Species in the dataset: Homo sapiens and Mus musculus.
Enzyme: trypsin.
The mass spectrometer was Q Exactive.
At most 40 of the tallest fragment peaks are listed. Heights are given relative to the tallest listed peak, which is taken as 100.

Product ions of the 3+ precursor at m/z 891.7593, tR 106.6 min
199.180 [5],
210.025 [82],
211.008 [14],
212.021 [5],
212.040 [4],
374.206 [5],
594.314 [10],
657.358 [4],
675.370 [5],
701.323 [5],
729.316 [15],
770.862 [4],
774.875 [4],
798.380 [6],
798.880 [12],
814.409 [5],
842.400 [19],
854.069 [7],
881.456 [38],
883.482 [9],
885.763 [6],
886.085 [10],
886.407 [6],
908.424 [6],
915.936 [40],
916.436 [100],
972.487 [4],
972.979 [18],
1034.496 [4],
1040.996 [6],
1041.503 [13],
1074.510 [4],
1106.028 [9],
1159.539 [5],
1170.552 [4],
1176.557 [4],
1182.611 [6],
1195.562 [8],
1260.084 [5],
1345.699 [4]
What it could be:
1) LGYEEHIPGQ[+0.9840]TRDWNEELQTTR - 0.85
Formula: C115H173N33O41
Precursor error: +3.5 ppm
Matched intensity: 45%
Backbone bonds with an ion: 9 of 21
Labelled peaks: y6++ = 374.206 | a6 = 701.323 | b6 = 729.316 | y12++ = 774.875 | a7 = 814.409 | b7 = 842.400 | y21+++ = 854.069 | prec-H2O+++ = 885.763 | prec-NH3+++ = 886.085 | y15++ = 916.436 | y8-H2O = 972.487 | y16++ = 972.979 | y17++ = 1041.503 | y18++ = 1106.028 | y9-NH3 = 1159.539 | y19++ = 1170.552 | y9 = 1176.557